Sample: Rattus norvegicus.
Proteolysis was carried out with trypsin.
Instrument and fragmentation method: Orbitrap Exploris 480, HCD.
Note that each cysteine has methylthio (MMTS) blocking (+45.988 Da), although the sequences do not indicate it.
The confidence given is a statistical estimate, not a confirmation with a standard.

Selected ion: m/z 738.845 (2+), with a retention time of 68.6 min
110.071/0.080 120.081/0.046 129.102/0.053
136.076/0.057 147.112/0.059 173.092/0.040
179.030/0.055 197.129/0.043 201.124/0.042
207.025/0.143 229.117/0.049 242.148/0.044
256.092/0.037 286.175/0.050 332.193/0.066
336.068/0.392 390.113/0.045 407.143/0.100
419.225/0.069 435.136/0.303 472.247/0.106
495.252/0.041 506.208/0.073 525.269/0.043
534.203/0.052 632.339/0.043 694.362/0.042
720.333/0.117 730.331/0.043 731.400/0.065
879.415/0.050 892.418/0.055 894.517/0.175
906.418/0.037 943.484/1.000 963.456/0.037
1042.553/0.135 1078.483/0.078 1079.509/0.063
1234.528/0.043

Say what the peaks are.
147.112 y1
332.193 y3
419.225 y4
632.339 y6
731.400 y7
943.484 y9
472.247 y9++
1042.553 y10
207.025 b2
336.068 b3
435.136 b4
534.203 b5
129.102 y1-H2O
179.030 a2
407.143 a4
506.208 a5
730.331 prec-NH3++
197.129 VP internal
201.124 EV-CO internal
229.117 EV internal
525.269 PDVNV internal

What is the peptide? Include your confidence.
GCEVVPDVNVSGQK
Certainty: confident, 99%

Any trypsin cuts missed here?
The peptide contains none.

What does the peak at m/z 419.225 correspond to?
The ion observed at m/z 419.225 is y4. It represents the last 4 residues (SGQK), charge 1+.